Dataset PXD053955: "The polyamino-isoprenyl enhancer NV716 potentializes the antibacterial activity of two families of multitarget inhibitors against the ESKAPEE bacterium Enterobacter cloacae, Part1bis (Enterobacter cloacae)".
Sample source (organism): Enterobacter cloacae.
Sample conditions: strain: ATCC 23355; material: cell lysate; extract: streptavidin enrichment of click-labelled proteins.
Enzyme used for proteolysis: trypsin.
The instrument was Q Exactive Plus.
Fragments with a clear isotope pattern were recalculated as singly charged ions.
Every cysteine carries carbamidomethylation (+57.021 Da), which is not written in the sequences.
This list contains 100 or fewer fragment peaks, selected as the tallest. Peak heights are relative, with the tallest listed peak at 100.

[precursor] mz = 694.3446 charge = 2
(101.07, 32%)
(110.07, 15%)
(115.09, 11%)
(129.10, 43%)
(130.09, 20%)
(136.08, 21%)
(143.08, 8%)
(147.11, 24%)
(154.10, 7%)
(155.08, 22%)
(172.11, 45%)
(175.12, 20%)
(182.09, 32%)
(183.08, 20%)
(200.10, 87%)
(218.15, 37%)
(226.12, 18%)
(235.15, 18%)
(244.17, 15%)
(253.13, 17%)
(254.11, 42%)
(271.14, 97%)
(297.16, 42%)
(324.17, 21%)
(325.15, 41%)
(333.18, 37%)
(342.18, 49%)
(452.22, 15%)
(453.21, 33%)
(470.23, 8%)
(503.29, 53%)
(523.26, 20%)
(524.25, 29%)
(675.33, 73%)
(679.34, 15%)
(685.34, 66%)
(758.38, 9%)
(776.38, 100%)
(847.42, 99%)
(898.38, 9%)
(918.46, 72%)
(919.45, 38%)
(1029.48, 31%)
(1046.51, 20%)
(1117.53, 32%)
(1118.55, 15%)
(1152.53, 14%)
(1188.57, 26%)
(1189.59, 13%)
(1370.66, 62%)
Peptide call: QAAAQAATGDGLDAK [low, 50%]; QAAAQAATGDGIDAK [low, 50%]
Assignments, assuming the first: {"147.11": "y1", "218.15": "y2", "333.18": "y3", "503.29": "y5", "675.33": "y7", "776.38": "y8", "847.42": "y9", "918.46": "y10", "1046.51": "y11", "200.10": "b2", "271.14": "b3", "342.18": "b4", "470.23": "b5", "129.10": "y1-H2O", "130.09": "y1-NH3", "1029.48": "y11-NH3", "182.09": "b2-H2O", "183.08": "b2-NH3", "253.13": "b3-H2O", "254.11": "b3-NH3", "324.17": "b4-H2O", "325.15": "b4-NH3", "452.22": "b5-H2O", "453.21": "b5-NH3", "523.26": "b6-H2O", "524.25": "b6-NH3", "1152.53": "b13-H2O", "101.07": "a1", "172.11": "a2", "685.34": "prec-H2O^2", "115.09": "AA-CO internal", "143.08": "AA internal"}